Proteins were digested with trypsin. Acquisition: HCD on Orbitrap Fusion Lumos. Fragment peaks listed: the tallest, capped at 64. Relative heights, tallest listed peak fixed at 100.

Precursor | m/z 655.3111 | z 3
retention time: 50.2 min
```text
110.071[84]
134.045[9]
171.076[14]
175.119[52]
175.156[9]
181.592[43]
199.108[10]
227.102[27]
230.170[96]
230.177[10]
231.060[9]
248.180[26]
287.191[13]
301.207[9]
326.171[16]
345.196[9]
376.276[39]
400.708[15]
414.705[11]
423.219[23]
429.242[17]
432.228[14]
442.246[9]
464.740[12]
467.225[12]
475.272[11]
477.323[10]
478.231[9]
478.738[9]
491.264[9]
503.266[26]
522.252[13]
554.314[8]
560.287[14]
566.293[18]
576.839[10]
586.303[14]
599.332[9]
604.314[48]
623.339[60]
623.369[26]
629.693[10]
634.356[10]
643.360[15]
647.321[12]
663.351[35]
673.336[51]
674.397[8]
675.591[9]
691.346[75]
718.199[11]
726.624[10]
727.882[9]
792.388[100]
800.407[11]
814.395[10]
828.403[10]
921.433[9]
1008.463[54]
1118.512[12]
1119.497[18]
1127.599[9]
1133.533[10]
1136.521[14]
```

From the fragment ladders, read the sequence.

For the precursor at m/z 655.3111 in charge state 3+, the neutral mass is 1962.911 Da.

y ladder from the C-terminus, baseline water + proton = 19.018:
y1 175.119: +156.101 = R
y3 467.225: +292.106 = a gap that could be E + Y
y4 566.293: +99.068 = V
y6 792.388: +226.095 = a gap that could be E + P
y7 921.433: +129.045 = E
y8 1008.463: +87.030 = S
y9 1136.521: +128.058 = Q
How far from the last y ion to MH+? 827.40 = a gap, left open

From a start of one proton (1.007), the b ions read from the N-terminal end:
b1 345.196: +344.189 = D with the terminal +229.16
b2 432.228: +87.032 = S
b3 503.266: +71.038 = A
b4 604.314: +101.048 = T
b5 691.346: +87.032 = S
b6 828.403: +137.057 = H

These steps get as far as [+229.1629]-DSATSHQSE<gap 226.095>V<gap 292.106>R, leaving the gaps open.

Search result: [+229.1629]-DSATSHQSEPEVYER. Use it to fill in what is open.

Gap 226.095 -> PE (226.095)
Gap 292.106 -> YE (292.106)
Total: 1962.912 Da calculated, 1962.911 Da from the precursor.

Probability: 99%
Identified fragments:
110.071: immonium H
175.119: y1
199.108: EP-CO internal
227.102: EP internal
230.170: whole tag
326.171: PEV internal
345.196: b1
414.705: b6++
432.228: b2
467.225: y3
475.272: a3
478.738: b7++
503.266: b3
522.252: b8++
566.293: y4
586.303: b4-H2O
604.314: b4
663.351: a5
673.336: b5-H2O
691.346: b5
792.388: y6
800.407: a6
828.403: b6
921.433: y7
1008.463: y8
1118.512: y9-H2O
1119.497: y9-NH3
1136.521: y9